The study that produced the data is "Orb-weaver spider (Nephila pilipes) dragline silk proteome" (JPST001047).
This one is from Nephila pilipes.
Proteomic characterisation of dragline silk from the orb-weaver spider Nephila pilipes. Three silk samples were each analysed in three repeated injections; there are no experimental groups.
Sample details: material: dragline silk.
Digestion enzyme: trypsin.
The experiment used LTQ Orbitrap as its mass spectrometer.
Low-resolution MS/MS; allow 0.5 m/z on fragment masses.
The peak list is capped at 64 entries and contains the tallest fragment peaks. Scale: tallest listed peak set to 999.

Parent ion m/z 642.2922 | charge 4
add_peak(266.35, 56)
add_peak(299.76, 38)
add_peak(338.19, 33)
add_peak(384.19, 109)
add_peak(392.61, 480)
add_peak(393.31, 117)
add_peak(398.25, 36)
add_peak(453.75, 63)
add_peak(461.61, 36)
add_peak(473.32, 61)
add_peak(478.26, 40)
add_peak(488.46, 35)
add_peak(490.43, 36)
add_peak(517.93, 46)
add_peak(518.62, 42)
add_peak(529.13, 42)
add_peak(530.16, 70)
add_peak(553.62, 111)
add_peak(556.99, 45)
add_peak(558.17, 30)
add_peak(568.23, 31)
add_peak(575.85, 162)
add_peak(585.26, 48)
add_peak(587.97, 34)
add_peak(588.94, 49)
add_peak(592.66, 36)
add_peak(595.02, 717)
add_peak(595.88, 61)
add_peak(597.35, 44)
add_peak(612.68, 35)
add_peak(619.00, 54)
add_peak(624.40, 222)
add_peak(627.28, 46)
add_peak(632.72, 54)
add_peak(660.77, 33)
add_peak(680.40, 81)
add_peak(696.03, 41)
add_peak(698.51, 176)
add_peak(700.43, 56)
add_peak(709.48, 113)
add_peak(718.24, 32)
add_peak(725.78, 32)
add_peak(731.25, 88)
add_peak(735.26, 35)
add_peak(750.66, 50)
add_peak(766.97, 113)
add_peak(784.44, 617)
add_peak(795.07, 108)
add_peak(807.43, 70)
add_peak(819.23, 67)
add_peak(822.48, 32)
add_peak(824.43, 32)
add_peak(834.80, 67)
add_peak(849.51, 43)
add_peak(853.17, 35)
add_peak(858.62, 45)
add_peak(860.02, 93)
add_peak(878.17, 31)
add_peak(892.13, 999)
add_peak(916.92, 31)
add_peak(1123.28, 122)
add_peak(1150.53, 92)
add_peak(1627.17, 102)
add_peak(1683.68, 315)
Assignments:
892.13,b14^2
784.44,y7
392.61,y7^2
1683.68,b13
624.40,b10^2
575.85,b9^2
1150.53,b9
529.13,y4
Proposed peptide: C[Carbamidomethyl]RNPAYC[Carbamidomethyl]DIPC[Carbamidomethyl]YLVPASPC[Carbamidomethyl]PR
Posterior probability: 90%
Modifications: carbamidomethylation on C1, carbamidomethylation on C7, carbamidomethylation on C11 and carbamidomethylation on C19
Elemental formula: C109H168N32O32S4
Mass error: +0.5 ppm
Matched intensity: 43%
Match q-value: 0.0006
Precursor neutral mass: 2565.140 Da
Residues the ladder does not order: C1-I9, C11-L13, P15-S17, P18-R21